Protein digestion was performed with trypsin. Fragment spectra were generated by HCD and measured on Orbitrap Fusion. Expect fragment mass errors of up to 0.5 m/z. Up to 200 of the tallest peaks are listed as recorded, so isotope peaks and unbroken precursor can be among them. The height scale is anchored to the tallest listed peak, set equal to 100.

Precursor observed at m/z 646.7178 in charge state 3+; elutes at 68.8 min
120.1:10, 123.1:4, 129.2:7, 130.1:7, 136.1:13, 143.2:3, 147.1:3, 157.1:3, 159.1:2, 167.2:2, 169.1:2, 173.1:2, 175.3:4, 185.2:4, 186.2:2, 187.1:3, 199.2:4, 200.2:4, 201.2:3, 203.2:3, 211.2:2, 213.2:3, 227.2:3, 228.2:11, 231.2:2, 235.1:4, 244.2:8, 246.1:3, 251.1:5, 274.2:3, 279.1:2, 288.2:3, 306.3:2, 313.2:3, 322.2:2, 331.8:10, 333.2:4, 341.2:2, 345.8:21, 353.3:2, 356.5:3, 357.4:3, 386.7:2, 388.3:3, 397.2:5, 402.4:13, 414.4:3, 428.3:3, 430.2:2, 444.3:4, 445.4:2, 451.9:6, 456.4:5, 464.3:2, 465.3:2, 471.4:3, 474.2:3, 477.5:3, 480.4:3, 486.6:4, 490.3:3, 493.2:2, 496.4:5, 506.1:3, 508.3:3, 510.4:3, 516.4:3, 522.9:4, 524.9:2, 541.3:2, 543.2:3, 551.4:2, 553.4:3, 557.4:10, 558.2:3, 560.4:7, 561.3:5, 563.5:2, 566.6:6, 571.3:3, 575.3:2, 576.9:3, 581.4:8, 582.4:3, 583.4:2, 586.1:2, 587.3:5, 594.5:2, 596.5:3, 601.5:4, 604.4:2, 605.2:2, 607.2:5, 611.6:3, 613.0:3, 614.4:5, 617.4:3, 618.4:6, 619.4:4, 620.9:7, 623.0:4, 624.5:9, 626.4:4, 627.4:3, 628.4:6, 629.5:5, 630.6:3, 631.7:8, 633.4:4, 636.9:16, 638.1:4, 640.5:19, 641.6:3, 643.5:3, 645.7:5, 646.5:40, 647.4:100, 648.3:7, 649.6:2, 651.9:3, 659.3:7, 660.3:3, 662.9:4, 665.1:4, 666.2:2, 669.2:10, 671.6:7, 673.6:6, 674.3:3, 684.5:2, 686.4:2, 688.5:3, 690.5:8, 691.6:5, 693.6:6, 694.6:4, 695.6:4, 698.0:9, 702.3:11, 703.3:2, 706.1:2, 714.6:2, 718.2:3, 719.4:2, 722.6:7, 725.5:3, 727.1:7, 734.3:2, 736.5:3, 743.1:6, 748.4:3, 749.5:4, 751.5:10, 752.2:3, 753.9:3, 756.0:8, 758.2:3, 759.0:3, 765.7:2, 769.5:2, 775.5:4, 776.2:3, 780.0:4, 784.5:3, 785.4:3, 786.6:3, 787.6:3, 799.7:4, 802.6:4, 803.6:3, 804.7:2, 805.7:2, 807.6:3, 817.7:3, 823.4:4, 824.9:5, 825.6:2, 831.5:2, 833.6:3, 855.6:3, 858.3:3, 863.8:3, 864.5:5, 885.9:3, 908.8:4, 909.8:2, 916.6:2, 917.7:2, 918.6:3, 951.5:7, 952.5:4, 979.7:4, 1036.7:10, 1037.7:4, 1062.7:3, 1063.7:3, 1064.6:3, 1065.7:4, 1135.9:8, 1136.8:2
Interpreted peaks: 175.3 y1 +R, 274.2 y2 +V, 444.3 y4 +AV, 581.4 y5 +H, 807.6 y7 +IL, 908.8 y8 +T, 979.7 y9 +A, 1036.7 y10 +G, 1135.9 y11 +V, 693.6 y13(2+) +HL, 456.4 b4, 553.4 b5 +P, 690.5 b6 +H, 345.8 b6(2+), 402.4 b7(2+) +L, 566.6 b11(2+), 129.2 a1, 582.4 y5 13C, 909.8 y8 13C, 1037.7 y10 13C, 1136.8 y11 13C
Likeliest peptide: RGIEPHLVGATILHAVVR
Chance of being right: 99%
Could also be: none in contention
Modified residues: none
Theoretical neutral mass: 1937.1323 Da
Precursor mass error: -0.4 ppm
Share of listed intensity explained: 13%